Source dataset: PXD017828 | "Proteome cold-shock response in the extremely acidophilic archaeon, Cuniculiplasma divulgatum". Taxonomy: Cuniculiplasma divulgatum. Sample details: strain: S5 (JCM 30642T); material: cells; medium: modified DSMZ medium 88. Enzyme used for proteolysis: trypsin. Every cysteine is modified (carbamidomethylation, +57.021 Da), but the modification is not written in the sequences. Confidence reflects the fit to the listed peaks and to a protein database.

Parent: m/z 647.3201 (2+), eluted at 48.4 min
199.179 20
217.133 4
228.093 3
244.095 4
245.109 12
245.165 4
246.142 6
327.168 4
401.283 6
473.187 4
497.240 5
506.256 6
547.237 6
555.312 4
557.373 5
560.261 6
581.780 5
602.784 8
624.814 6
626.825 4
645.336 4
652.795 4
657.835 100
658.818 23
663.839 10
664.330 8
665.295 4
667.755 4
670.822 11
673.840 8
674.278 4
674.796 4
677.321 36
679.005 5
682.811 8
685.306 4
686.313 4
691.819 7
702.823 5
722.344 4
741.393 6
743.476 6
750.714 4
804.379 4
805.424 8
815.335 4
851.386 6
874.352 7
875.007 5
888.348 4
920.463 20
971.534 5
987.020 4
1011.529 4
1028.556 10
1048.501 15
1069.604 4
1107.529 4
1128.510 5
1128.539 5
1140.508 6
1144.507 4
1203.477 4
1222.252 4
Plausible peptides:
* VKYDGELNENI, 0.55
Peak annotations:
* 246.142 = y2
* 506.256 = b4
* 805.424 = b7
* 1048.501 = b9
* 581.780 = b10^2
* 1144.507 = b10-18